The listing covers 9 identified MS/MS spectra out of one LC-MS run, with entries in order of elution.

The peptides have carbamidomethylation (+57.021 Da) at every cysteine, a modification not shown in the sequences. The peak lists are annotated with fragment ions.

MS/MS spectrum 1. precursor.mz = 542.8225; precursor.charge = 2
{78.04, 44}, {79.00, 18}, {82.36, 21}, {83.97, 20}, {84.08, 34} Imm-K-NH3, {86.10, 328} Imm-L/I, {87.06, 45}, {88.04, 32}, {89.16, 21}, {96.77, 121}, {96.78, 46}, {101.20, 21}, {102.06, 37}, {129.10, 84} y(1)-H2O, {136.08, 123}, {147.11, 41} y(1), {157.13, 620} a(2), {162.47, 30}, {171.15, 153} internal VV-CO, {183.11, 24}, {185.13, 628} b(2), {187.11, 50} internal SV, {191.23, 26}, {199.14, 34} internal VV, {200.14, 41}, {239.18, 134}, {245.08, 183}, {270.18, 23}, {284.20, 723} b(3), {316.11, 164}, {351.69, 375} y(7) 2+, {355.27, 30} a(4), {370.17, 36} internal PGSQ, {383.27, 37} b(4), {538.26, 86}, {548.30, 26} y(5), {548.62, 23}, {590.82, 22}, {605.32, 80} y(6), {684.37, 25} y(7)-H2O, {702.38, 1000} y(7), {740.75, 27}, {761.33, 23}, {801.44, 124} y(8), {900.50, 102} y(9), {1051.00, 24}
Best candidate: AIVVPGSQSVK (prob. 99%)
Formula: C48H85N13O15; Precursor error: +1.5 ppm; Intensity explained: 77%; Protein match: 3-isopropylmalate dehydratase large subunit (leuC, P80858); Protein positions: 373-383; Organism: Bacillus subtilis; Observed mass: 1083.630 Da

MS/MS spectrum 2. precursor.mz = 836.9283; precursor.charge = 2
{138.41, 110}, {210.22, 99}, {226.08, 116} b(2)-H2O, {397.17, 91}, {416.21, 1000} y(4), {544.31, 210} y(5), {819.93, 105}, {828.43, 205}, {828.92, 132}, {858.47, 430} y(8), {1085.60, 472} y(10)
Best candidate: ENSASVNLSNLKPGDK (prob. 90%)
Formula: C69H117N21O27; Precursor error: -0.4 ppm; Intensity explained: 75%; Protein match: Major biofilm matrix component (tasA, P54507); Protein positions: 50-65; Organism: Bacillus subtilis; Observed mass: 1671.842 Da

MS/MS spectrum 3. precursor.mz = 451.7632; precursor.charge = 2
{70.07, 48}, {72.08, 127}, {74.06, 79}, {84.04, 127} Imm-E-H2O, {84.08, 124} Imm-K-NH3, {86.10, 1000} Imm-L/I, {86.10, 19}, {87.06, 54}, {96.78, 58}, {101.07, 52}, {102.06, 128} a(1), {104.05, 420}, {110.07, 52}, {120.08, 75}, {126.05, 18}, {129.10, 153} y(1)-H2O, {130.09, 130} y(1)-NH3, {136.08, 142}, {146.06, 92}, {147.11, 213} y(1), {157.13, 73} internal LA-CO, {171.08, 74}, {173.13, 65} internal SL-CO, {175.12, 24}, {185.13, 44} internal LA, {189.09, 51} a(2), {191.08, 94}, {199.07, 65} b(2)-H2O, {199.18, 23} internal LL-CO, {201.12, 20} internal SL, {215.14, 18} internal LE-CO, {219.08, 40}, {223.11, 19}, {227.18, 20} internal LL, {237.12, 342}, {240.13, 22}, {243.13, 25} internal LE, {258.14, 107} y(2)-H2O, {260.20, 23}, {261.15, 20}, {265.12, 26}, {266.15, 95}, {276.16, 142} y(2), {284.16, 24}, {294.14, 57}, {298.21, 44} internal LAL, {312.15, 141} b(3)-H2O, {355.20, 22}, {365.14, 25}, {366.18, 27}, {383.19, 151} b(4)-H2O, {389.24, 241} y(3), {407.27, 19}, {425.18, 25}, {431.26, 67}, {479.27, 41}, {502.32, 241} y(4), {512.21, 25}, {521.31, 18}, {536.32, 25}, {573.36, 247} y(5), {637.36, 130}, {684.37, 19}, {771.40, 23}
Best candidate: ESLALLEK (prob. 99%)
Formula: C40H71N9O14; Precursor error: -0.2 ppm; Intensity explained: 58%; Protein match: General stress protein 18 (yfkM, P80876); Protein positions: 165-172; Organism: Bacillus subtilis; Observed mass: 901.512 Da

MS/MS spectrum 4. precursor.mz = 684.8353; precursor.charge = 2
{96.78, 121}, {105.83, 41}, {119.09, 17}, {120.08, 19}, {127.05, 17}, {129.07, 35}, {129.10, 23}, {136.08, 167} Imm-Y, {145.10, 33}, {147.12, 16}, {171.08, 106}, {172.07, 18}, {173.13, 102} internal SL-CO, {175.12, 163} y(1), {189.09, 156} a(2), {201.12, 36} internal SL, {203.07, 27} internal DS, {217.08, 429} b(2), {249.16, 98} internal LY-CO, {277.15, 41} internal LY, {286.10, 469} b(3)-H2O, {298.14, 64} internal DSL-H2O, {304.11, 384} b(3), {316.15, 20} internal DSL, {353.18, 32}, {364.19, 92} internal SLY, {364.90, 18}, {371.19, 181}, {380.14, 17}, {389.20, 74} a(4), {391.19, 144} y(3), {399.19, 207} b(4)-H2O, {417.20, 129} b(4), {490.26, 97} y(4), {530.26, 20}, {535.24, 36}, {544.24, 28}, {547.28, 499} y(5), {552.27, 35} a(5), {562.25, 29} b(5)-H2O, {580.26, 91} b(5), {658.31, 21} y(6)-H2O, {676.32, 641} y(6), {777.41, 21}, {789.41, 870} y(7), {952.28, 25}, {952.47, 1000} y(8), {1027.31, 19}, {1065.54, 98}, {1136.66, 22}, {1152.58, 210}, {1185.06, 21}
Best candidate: TDSLYIEGVSER (prob. 99%)
Formula: C58H93N15O23; Precursor error: -0.6 ppm; Intensity explained: 84%; Protein match: DNA-directed RNA polymerase subunit epsilon (rpoY, O31718); Protein positions: 20-31; Organism: Bacillus subtilis; Observed mass: 1367.656 Da

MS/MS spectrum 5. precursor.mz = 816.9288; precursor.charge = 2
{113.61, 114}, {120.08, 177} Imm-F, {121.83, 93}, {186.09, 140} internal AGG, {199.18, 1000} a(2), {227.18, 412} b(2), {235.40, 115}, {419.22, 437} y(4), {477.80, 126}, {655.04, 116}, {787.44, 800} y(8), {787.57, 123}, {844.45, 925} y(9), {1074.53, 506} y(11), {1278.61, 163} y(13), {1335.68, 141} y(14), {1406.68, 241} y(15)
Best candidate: LIAGGFTEGPTAVNSAK (prob. 90%)
Formula: C72H117N19O24; Precursor error: -5.4 ppm; Intensity explained: 88%; Protein match: Ferredoxin--NADP reductase 1 (ycgT, O31475); Protein positions: 297-313; Organism: Bacillus subtilis; Observed mass: 1631.843 Da

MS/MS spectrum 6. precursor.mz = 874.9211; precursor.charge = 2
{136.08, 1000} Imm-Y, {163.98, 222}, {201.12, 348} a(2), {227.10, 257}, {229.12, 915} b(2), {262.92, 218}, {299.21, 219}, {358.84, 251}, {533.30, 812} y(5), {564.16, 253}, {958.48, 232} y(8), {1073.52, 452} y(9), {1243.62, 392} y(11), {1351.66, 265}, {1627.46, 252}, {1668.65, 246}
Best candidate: VEYNGLDYYVGETVK (prob. 90%)
Formula: C80H117N17O27; Precursor error: -1.6 ppm; Intensity explained: 66%; Protein match: Actin-like protein N-terminal domain-containing protein (B4U62_22515, O52947); Protein positions: 48-62; Organism: Bacillus subtilis; Observed mass: 1747.828 Da

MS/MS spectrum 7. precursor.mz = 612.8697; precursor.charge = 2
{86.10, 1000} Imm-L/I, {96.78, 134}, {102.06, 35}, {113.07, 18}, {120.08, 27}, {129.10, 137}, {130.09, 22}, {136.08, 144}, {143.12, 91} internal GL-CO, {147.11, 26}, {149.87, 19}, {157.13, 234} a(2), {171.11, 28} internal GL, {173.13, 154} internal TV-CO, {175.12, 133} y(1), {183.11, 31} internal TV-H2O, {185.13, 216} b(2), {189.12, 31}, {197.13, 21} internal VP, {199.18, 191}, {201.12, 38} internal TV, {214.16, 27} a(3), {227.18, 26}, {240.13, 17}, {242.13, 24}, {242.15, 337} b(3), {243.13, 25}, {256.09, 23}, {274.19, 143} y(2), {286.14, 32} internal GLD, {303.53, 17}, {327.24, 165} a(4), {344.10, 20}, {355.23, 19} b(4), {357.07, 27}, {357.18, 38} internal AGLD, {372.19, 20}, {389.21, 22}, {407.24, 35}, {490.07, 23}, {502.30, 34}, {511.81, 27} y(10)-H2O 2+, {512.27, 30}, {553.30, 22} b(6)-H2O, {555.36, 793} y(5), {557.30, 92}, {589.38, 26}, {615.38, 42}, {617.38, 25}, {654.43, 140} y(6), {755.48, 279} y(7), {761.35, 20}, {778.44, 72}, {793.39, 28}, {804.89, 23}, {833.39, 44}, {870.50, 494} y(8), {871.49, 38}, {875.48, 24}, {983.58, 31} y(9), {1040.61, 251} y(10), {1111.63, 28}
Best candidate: LAGLDTVPAIVR (prob. 99%)
Formula: C55H97N15O16; Precursor error: +0.9 ppm; Intensity explained: 75%; Protein match: Stage 0 sporulation protein J (spo0J, P26497); Protein positions: 86-97; Organism: Bacillus subtilis; Observed mass: 1223.725 Da

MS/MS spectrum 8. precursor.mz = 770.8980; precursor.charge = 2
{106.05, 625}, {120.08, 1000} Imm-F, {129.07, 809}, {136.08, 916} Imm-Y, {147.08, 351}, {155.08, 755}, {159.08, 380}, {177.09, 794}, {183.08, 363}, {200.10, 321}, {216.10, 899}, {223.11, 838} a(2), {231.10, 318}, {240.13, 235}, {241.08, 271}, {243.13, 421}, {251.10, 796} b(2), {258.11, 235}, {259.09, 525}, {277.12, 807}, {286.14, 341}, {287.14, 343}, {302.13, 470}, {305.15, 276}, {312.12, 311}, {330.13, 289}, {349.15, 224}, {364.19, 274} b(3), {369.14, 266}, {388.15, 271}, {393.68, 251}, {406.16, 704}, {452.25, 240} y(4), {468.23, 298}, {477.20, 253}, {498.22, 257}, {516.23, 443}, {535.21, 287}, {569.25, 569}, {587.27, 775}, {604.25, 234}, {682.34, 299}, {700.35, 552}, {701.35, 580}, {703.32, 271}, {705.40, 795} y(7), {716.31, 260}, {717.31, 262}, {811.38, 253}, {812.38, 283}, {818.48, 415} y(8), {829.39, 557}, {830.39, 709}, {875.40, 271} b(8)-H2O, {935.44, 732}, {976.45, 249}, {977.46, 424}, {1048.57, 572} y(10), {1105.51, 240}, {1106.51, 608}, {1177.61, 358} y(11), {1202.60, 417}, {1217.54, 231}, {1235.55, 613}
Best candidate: SYLETELGPVSAFK (prob. 90%)
Formula: C71H109N15O23; Precursor error: -0.4 ppm; Intensity explained: 22%; Protein match: Putative RNase YutE (yutE, O32126); Protein positions: 131-144; Organism: Bacillus subtilis; Observed mass: 1539.781 Da
Looks chimeric with: LGDTEALEFEEAGAS, 2+, precursor 769.85. Ions: y(1) 106.05, y(2) 177.09, b(3) 286.14, y(4) 305.15, b(5) 516.23, b(6) 587.27, b(7) 700.35, b(8) 829.39, b(10) 1105.51

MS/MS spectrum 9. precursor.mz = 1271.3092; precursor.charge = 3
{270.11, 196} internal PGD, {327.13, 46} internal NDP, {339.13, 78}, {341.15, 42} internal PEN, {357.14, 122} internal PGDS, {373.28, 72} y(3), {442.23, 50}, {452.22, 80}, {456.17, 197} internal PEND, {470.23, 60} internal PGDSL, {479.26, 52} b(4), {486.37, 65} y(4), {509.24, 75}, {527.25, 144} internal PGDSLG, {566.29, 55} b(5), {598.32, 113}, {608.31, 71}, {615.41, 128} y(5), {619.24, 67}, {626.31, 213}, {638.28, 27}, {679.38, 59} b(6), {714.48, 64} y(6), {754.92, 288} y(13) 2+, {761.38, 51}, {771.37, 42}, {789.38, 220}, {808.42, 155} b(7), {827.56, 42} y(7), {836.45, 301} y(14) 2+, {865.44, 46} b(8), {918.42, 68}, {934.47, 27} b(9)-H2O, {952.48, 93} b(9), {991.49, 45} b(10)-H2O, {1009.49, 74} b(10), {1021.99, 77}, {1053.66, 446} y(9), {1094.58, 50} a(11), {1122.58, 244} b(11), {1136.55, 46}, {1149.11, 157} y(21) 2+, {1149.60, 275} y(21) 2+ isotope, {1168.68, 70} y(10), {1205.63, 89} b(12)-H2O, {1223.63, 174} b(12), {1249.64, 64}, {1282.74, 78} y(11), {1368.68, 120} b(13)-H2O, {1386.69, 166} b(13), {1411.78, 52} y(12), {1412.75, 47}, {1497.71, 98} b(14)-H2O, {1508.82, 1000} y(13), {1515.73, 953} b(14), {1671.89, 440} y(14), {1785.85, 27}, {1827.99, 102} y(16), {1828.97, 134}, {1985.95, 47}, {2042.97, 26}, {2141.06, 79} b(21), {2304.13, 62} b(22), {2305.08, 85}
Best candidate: HVELSLEGSGLTYEPGDSLGVYPENDPELVELLLK (prob. 99%)
Formula: C171H267N39O59; Precursor error: -0.9 ppm; Intensity explained: 80%; Protein match: Sulfite reductase [NADPH] flavoprotein alpha-component (cysJ, O32214); Protein positions: 259-293; Organism: Bacillus subtilis; Observed mass: 3810.906 Da

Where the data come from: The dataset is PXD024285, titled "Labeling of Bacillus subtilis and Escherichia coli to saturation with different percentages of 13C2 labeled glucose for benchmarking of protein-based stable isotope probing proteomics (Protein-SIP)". Species listed for the study: Escherichia coli and Bacillus subtilis subsp. subtilis 6051-HGW. The protease used was trypsin. Spectra from Q Exactive Plus, fragmentation method HCD.